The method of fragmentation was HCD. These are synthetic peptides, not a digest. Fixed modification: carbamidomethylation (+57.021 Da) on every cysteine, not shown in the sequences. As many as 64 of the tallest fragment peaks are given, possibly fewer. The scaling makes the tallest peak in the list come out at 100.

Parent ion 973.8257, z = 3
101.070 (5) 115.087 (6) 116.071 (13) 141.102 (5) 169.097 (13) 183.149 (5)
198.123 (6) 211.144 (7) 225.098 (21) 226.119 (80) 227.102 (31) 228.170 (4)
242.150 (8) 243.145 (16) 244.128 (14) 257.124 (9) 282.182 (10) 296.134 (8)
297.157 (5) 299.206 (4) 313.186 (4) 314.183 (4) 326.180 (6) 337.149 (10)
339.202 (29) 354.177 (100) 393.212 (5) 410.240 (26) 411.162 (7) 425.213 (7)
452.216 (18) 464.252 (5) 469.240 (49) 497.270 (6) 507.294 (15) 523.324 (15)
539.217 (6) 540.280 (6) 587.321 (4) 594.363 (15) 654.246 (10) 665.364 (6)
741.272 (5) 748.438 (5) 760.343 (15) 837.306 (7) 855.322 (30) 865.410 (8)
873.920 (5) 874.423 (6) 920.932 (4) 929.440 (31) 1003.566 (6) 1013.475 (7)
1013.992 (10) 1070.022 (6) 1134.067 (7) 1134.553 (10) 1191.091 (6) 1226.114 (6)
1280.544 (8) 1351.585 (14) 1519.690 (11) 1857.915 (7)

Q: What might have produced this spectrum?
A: SHADQDSNPKAEAPAPLQPALQLAPQQP, 99%

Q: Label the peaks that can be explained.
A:
- y3-H2O+, 354.177
- y2-H2O+, 226.119
- y4+, 469.240
- b18++, 929.440
- y2-NH3+, 227.102
- b8+, 855.322
- internal PLQ, 339.202
- internal APLQ, 410.240
- b2+, 225.098
- y4-NH3+, 452.216
- internal PAPLQ, 507.294
- b15++, 760.343
- internal PALQL, 523.324
- internal PALQLA, 594.363
- y2+, 244.128
- b13+, 1351.585
- internal AP, 169.097
- y1+, 116.071
- b15+, 1519.690
- b6+, 654.246
- internal APL, 282.182
- internal QQ, 257.124
- b3+, 296.134
- b12+, 1280.544
- b17++, 865.410
- internal LQ, 242.150
- b8-H2O+, 837.306
- internal APQQ, 425.213
- b22++, 1134.067
- b4+, 411.162
- internal PL, 211.144
- b20++, 1013.475
- b21++, 1070.022
- b5+, 539.217
- b24++, 1226.114
- internal PKAEA, 497.270
- y5+, 540.280
- internal PL-CO, 183.149
- internal QPA, 297.157
- b7+, 741.272
- internal AP-CO, 141.102
- immonium Q, 101.070
- b18-NH3++, 920.932
- internal ALQ, 313.186